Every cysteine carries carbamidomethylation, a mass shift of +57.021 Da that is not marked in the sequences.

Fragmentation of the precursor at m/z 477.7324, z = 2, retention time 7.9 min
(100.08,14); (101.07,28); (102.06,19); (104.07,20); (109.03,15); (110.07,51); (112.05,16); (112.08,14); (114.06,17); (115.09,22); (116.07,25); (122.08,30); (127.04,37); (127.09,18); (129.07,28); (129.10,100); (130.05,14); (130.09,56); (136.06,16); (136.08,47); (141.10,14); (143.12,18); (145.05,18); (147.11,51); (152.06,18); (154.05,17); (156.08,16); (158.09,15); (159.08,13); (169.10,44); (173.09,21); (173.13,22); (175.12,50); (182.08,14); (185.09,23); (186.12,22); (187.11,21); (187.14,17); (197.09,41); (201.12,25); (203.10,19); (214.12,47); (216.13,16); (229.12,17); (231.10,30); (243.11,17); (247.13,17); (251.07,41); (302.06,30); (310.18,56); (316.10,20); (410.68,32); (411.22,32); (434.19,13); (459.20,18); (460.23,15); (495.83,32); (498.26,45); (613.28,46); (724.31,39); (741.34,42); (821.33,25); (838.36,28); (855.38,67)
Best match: VNQDSTYK
Estimated probability: 99%
Modified residues: none; Chemical formula: C40H63N11O16; Explained intensity: 41%; Bonds covered: 7 of 7; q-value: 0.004; Precursor neutral mass: 953.450 Da; Specificity: one end was not made by the enzyme; Residues the ladder does not order: none
Explained peaks:
mz,ion
101.07,imm Q
129.10,y1-H2O
130.09,y1-NH3
136.08,imm Y
147.11,y1
186.12,a2
197.09,b2-NH3
214.12,b2
310.18,y2
411.22,y3
498.26,y4
613.28,y5
724.31,y6-NH3
741.34,y6
838.36,y7-NH3
855.38,y7

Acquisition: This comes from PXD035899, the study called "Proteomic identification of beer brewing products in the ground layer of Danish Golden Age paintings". The digestion used trypsin. Fragmentation by HCD; spectra measured on Q Exactive HF.